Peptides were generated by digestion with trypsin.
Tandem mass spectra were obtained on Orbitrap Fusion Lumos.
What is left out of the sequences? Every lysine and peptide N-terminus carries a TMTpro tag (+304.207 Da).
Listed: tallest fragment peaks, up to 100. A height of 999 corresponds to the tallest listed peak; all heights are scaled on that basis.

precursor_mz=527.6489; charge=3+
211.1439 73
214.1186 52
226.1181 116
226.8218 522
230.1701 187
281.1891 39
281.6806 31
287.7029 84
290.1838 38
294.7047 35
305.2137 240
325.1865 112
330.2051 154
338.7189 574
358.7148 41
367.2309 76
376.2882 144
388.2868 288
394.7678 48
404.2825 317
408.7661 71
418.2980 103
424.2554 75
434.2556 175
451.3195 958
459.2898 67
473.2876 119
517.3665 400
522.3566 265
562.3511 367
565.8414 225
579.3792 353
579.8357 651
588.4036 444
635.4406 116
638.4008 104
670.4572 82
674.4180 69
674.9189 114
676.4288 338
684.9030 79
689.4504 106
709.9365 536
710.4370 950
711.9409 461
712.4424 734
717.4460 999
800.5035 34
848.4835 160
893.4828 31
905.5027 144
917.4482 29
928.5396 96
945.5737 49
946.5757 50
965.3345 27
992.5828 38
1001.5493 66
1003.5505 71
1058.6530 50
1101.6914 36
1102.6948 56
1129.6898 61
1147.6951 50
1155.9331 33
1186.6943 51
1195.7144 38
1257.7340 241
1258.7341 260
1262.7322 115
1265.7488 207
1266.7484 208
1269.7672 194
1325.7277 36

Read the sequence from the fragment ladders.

Charge 3+ and m/z 527.6489 put the neutral mass of the precursor at 1579.925 Da.

y ladder, read from the C-terminal end, beginning with water plus a proton (19.018):
y1 451.3195: +432.3017 = K(+304.21)
y2 579.3792: +128.0597 = Q
y3 676.4288: +97.0496 = P
Last y ion to MH+: 904.50 = a gap that this step does not resolve

The b ions, taken from the N-terminus, build up from a proton (1.007):
b1 404.2825: +403.2752 = V with the terminal +304.21
b2 517.3665: +113.0840 = L/I
b3 588.4036: +71.0371 = A
b4 717.4460: +129.0424 = E
b5 848.4835: +131.0375 = M
b6 905.5027: +57.0192 = G
From the last b ion to the whole peptide (MH+ - H2O): 657.42 = a gap that this step does not resolve

Record: peptide VLAEMGPQK, matched; mass 1579.925 Da, calculated. The ladders do not distinguish L from I.

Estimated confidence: 99%
Identified fragments:
451.3195 → y1
579.3792 → y2
676.4288 → y3
338.7189 → y3^2
367.2309 → y4^2
404.2825 → b1
517.3665 → b2
588.4036 → b3
717.4460 → b4
848.4835 → b5
905.5027 → b6
562.3511 → y2-NH3
281.6806 → y2-NH3^2
330.2051 → y3-NH3^2
358.7148 → y4-NH3^2
376.2882 → a1
689.4504 → a4
305.2137 → tag ion
Likely interfering peptide: LRIEELAK/3 at m/z 527.34, with y2 522.3566, y3 635.4406, b5 945.5737, b6 1058.6530, b7 1129.6898